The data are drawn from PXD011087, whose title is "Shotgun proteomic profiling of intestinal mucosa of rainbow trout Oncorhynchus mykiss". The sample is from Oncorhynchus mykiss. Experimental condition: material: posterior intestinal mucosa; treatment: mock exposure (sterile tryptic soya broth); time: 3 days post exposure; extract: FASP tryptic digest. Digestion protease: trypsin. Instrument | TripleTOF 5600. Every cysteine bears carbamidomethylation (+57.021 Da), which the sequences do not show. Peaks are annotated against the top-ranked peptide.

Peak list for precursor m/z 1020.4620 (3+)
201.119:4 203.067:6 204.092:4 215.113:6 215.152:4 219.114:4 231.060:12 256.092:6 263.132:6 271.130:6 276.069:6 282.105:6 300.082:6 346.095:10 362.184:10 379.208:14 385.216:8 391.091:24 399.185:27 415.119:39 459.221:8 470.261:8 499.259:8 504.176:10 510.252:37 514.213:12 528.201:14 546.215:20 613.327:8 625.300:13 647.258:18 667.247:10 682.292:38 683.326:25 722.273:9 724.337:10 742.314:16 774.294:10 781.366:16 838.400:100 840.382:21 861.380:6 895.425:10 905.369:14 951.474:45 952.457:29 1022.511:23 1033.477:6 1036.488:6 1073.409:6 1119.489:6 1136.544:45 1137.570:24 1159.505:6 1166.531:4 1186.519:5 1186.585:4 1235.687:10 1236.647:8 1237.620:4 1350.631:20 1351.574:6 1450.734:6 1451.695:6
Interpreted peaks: y8 (838.400); y9 (951.474); y11 (1136.544); y6 (682.292); y4 (510.252); internal DPSV (399.185); internal CDD (391.091); y10 (1022.511); b5 (546.215); y13 (1350.631); b7-H2O (742.314); y7 (781.366); b5-H2O (528.201); y3 (379.208); b2 (231.060); b3 (346.095); internal LCDD (504.176); y3-NH3 (362.184); y2-NH3 (215.113); a2 (203.067); b9 (1036.488)
Peptide call: DDDSLLTYLCDDPSVDVNAIGVGDMFGR (90%)
PTMs: only the fixed ones
Elemental formula: C129H199N33O49S2
Theoretical neutral mass: 3058.3536 Da
Precursor error: +3.5 ppm
Share of listed intensity explained: 55%
Cleavages seen: 13 of 27
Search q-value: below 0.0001
Observed mass: 3058.364 Da
Order taken from the database: S4-L5, L6-L9, C10-V15, D16-V17, G23-D24, F26-R28